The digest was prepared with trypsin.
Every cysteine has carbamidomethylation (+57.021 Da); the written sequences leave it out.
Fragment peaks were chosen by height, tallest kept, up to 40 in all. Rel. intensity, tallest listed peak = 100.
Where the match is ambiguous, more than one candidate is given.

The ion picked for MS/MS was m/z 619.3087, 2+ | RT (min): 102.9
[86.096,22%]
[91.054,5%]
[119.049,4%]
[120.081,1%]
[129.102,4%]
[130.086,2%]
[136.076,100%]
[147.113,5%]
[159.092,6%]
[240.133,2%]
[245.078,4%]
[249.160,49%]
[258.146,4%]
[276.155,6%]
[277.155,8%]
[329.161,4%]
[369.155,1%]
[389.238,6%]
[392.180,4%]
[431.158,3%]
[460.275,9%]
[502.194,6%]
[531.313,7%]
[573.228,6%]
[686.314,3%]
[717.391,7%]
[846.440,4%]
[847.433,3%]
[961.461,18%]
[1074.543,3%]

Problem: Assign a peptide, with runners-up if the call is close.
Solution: YLDEWAALEK 99%

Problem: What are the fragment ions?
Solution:
- Y immonium, 136.076
- a_2, 249.160
- L/I immonium, 86.096
- y_8, 961.461
- y_4, 460.275
- b_2, 277.155
- y_5, 531.313
- y_6, 717.391
- internal DEWA, 502.194
- y_3, 389.238
- y_2, 276.155
- W immonium, 159.092
- y_1, 147.113
- y_7, 846.440
- y_1-H2O, 129.102
- internal WAA, 329.161
- b_3, 392.180
- y_2-H2O, 258.146
- internal DE, 245.078
- y_9, 1074.543
- internal DEW, 431.158
- y_1-NH3, 130.086

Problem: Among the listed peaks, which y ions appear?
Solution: y1, y2, y3, y4, y5, y6, y7, y8 and y9.